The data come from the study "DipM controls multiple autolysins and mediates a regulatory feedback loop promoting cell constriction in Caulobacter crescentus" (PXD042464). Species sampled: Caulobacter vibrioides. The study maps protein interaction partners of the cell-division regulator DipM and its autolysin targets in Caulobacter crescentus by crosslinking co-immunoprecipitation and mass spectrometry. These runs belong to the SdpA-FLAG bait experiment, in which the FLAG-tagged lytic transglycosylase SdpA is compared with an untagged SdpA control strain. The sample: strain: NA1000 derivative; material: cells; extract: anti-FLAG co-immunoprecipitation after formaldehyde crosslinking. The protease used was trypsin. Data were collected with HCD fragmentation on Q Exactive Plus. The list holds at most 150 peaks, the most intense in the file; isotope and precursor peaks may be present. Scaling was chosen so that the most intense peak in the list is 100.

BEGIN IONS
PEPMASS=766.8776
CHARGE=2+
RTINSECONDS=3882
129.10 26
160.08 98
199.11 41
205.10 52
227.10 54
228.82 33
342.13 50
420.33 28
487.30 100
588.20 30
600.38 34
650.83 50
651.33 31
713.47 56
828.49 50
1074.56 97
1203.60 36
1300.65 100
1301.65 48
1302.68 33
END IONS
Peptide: MTPEDMDLLAALGR (0.99)
Formula: C64H109N17O22S2
Calculated monoisotopic mass: 1531.7375 Da
Precursor mass error: +2.1 ppm
From protein: protein-glutamate O-methyltransferase (CCNA_03586, A0A0H3CBZ1)
Position in protein: 1-14
Order not fixed by the main ion series: M1-T2, D5-M6, A10-R14
Matched peaks: int(TP) = 199.11, a2+ = 205.10, int(PE) = 227.10, int(PED) = 342.13, y5+ = 487.30, y6+ = 600.38, y12++ = 650.83, y12++ iso1 = 651.33, y7+ = 713.47, y8+ = 828.49, y10+ = 1074.56, y11+ = 1203.60, y12+ = 1300.65, y12+ iso1 = 1301.65